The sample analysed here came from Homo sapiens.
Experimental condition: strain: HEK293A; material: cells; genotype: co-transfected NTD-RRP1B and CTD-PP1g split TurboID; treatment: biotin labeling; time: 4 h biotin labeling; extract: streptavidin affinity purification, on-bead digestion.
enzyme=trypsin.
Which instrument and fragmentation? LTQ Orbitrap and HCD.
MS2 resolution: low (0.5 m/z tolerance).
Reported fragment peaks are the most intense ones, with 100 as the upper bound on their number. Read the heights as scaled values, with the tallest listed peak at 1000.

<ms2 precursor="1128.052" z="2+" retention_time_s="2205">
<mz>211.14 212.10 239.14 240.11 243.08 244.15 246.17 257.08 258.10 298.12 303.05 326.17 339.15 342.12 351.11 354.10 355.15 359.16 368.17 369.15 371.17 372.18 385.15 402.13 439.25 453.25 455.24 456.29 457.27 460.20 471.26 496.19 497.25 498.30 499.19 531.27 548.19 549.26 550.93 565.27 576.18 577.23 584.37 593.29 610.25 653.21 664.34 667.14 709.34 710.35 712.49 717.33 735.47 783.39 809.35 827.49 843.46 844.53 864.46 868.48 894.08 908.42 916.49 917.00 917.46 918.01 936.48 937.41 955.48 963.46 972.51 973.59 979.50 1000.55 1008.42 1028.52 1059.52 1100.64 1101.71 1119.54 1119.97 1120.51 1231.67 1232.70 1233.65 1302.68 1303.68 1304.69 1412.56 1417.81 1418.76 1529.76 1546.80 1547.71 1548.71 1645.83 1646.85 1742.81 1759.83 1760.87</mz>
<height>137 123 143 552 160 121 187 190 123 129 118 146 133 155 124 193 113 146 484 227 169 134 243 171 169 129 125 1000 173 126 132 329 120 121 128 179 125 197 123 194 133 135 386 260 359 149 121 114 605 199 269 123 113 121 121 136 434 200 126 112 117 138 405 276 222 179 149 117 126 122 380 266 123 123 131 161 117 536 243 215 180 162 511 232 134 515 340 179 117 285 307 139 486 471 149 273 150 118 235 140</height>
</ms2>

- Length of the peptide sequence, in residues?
  Number of residues: 19.

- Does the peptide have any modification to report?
  Yes. On the peptide: cyclisation to pyroglutamate on the N-terminus.

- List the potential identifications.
  [Gln->pyro-Glu]-QQQQNVEDAMKEMQKPLAR
Reliability: almost certain

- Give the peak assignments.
    246.17 y2+ +AR
  359.16 y3+ +L
  456.29 y4+ +P
  584.37 y5+ +K
  712.49 y6+ +Q
  843.46 y7+ +M
  972.51 y8+ +E
  1100.64 y9+ +K
  550.93 y9++
  1231.67 y10+ +M
  1302.68 y11+ +A
  1417.81 y12+ +D
  1546.80 y13+ +E
  1645.83 y14+ +V
  1759.83 y15+ +N
  240.11 b2+ +[Gln->pyro-Glu]-QQ
  368.17 b3+ +Q
  496.19 b4+ +Q
  610.25 b5+ +N
  709.34 b6+ +V
  1412.56 b12+
  439.25 y4-NH3+
  955.48 y8-NH3+
  1529.76 y13-NH3+
  351.11 b3-NH3+
  593.29 b5-NH3+
  457.27 y4+ iso1
  497.25 b4+ iso1
  710.35 b6+ iso1
  844.53 y7+ iso1
  973.59 y8+ iso1
  1101.71 y9+ iso1
  1232.70 y10+ iso1
  1303.68 y11+ iso1
  1418.76 y12+ iso1
  1547.71 y13+ iso1
  1646.85 y14+ iso1
  1760.87 y15+ iso1

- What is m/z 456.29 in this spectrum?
  m/z 456.29, ion y4+, the last 4 residues (PLAR), charge 1+.